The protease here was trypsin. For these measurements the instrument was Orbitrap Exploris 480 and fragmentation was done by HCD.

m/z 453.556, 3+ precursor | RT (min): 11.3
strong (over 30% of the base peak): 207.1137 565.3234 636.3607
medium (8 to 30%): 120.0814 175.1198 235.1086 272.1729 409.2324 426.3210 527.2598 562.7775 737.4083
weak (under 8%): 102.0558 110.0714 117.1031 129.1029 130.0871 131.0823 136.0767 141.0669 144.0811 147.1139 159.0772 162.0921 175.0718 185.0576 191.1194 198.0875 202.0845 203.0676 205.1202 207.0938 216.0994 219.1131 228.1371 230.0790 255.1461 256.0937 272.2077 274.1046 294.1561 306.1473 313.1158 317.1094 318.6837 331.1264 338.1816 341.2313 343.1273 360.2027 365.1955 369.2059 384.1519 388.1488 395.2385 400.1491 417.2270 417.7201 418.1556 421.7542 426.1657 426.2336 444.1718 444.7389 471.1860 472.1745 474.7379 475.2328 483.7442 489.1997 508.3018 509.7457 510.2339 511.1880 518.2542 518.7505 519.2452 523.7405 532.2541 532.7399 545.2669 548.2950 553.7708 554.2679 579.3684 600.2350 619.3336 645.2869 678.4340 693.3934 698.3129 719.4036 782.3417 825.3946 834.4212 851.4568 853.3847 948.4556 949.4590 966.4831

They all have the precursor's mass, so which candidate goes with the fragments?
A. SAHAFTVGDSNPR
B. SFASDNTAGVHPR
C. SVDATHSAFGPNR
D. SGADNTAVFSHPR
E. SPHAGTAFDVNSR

B fits best. Matches among the b and y ions: 5 for A, 18 for B, 3 for C, 6 for D and 4 for E.

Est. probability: 0.99
What each peak is:
  110.07 H immonium
  120.08 F immonium
  131.08 internal-AS-CO
  141.07 internal-AS-H2O
  159.08 internal-AS
  175.07 internal-SD-CO
  175.12 y1
  185.06 internal-SD-H2O
  191.12 internal-FA-CO
  198.09 internal-NT-H2O
  202.08 internal-DN-CO
  203.07 internal-SD
  205.12 y3++
  207.11 a2
  216.10 internal-NT
  219.11 internal-FA
  228.14 internal-AGV
  230.08 internal-DN
  235.11 b2
  255.15 y2-NH3
  256.09 internal-ASD-H2O
  272.17 y2
  274.10 internal-ASD
  294.16 internal-GVH
  306.15 b3
  313.12 internal-DNT-H2O
  317.11 internal-SDN
  318.68 y6++
  331.13 internal-DNT
  360.20 y7-H2O++
  365.20 internal-AGVH
  369.21 y7++
  388.15 internal-ASDN
  409.23 y3
  417.23 y8-H2O++
  417.72 y8-NH3++
  418.16 internal-SDNT
  426.23 y8++
  474.74 y9-H2O++
  475.23 y9-NH3++
  483.74 y9++
  508.30 y4
  518.25 y10-H2O++
  518.75 y10-NH3++
  527.26 y10++
  548.30 y5-NH3
  553.77 y11-H2O++
  554.27 y11-NH3++
  562.78 y11++
  565.32 y5
  619.33 y6-NH3
  636.36 y6
  719.40 y7-H2O
  737.41 y7
  834.42 y8-NH3
  851.46 y8
  949.46 y9-NH3
  966.48 y9